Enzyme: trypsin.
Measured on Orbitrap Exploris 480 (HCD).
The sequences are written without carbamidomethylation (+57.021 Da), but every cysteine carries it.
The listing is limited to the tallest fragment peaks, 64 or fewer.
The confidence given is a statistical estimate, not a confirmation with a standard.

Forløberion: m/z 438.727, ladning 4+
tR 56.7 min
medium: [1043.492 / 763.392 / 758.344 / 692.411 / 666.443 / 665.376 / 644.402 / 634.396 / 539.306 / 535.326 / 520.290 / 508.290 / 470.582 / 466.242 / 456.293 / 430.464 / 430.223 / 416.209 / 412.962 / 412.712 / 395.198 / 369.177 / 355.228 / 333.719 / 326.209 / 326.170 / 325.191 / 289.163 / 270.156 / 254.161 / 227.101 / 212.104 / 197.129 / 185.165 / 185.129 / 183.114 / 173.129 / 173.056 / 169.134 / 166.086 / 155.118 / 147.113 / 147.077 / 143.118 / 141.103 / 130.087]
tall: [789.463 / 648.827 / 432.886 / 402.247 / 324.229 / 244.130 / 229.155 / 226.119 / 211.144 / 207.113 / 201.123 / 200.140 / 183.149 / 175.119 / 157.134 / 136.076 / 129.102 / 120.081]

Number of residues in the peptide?
Number of residues: 14.

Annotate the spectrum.
175.119: y1 +R
289.163: y2 +N
402.247: y3 +L
539.306: y4 +H
270.156: y4++
416.209: y6++ +YE
1043.492: y8 +PD
648.827: y10++ +PR
432.886: y10+++
470.582: y11+++ +I
200.140: a2
326.170: internal-DIP
466.242: internal-PRPD
758.344: internal-PRPDYE
136.076: imm. Y

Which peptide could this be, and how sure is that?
{"NLDIPRPDYEHLNR": "very strong, 99%"}

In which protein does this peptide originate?
Tubulin alpha chain (TUB1_1, A0ABP0B5Z2, Sporothrix eucalyptigena), residues 217 to 230 (shared; other genes: 1).